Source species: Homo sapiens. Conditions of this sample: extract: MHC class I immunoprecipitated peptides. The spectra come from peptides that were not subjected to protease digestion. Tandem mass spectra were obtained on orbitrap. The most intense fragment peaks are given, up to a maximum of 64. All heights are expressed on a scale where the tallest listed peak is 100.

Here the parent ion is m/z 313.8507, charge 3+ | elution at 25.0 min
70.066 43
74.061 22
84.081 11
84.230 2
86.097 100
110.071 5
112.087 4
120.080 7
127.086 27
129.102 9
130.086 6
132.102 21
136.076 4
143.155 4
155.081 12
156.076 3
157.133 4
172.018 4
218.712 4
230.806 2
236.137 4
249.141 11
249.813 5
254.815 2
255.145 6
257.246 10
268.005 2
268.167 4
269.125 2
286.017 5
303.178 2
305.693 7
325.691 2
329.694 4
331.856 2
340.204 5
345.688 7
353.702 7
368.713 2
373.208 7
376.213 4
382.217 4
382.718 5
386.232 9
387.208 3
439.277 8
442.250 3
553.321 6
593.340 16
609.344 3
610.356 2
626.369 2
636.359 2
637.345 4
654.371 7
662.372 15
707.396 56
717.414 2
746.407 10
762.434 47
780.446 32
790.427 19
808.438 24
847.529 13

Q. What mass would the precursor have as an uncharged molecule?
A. Take the m/z, subtract 1.00728, multiply what remains by 3, and you get 938.530 Da.

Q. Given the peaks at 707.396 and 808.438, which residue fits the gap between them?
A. The peaks are 101.042 apart, matching threonine (T) with residue mass 101.048.

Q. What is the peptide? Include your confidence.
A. GPKRPGNTL
Certainty: 99%

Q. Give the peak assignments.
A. y1+ +L (132.102) | b2+ +GP (155.081) | b4+ +KR (439.277) | b7+ +PGN (707.396) | b8+ +T (808.438) | b7-NH3++ (345.688) | b8-H2O+ (790.427) | a2+ (127.086) | a8+ (780.446) | internal PGN (269.125) | P immonium (70.066) | T immonium (74.061) | K-NH3 immonium (84.081) | L/I immonium (86.097) | R-NH3 immonium (112.087)